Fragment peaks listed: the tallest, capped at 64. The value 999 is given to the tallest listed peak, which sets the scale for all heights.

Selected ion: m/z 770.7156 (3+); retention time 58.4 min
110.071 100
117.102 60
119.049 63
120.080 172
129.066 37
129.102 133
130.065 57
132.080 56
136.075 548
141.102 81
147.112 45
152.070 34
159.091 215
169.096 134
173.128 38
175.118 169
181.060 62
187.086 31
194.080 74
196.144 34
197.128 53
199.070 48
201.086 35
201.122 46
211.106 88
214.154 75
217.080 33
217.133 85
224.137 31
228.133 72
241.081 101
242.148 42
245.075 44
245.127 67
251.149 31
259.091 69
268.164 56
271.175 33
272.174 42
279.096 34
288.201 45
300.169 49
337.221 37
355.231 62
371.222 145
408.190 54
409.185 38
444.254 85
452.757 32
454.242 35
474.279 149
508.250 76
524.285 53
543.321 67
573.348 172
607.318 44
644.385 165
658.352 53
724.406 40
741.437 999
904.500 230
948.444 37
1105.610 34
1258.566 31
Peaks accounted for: 136.075 Imm-Y | 141.102 int PA-CO | 159.091 Imm-W | 169.096 int PA | 173.128 int SL-CO | 175.118 y1 | 199.070 int ES-H2O | 201.122 int SL | 214.154 a2 | 217.080 int ES | 224.137 b2-H2O | 241.081 int EE-H2O | 242.148 b2 | 245.075 int DE | 259.091 int EE | 268.164 int PAV | 271.175 y2-NH3 | 272.174 int LW-CO | 279.096 int YD | 288.201 y2 | 300.169 int LW | 337.221 b3-H2O | 355.231 b3 | 371.222 y6++ | 452.757 y7++ | 454.242 int PAVW | 474.279 y3 | 524.285 b4-NH3 | 573.348 y4 | 644.385 y5 | 724.406 y6-NH3 | 741.437 y6 | 904.500 y7 | 948.444 b7
Peptide candidates: {"QILWYDEEESLYPAVWLR": "confident"}
Monoisotopic mass: 2309.1368 Da; Backbone bonds with an ion: 10 of 17; Precursor neutral mass: 2309.125 Da; Residues the ladder does not order: Q1-I2, W4-E7, E8-L11

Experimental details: The origin of the sample is Homo sapiens. Precursors were fragmented using HCD.